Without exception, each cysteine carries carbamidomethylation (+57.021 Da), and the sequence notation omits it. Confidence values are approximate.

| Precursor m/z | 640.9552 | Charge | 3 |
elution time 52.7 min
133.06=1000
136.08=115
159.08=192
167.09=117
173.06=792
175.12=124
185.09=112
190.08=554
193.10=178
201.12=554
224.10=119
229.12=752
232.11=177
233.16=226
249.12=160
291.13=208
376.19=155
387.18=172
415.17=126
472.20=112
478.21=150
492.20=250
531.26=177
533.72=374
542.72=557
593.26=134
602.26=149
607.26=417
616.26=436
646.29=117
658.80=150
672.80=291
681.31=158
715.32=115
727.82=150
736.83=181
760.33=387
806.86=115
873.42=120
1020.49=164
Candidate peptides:
  GYGHGGTESHTFLQGTTGN: 99%
Calculated mass: 1919.8398 Da | Error: +2.1 ppm | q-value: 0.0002 | Source protein: Cysteine-rich protein 1 (valv-1, Q17522) | Position in protein: 66-84 | Species: Caenorhabditis elegans | Measured neutral mass: 1919.844 Da
Marked peaks:
133.06,y(1)
190.08,y(2)
291.13,y(3)
646.29,y(12)^2
415.17,b(4)
472.20,b(5)
492.20,b(10)^2
542.72,b(11)^2
616.26,b(12)^2
672.80,b(13)^2
736.83,b(14)^2
173.06,y(2)-NH3
533.72,b(11)-H2O^2
607.26,b(12)-H2O^2
727.82,b(14)-H2O^2
806.86,b(16)-H2O^2
193.10,a(2)
387.18,a(4)
159.08,GT internal
249.12,TF internal
136.08,immonium Y

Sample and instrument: The study's record names Caenorhabditis elegans and Homo sapiens. The proteins had been digested by trypsin. Note that the data were acquired on Q Exactive HF with HCD fragmentation.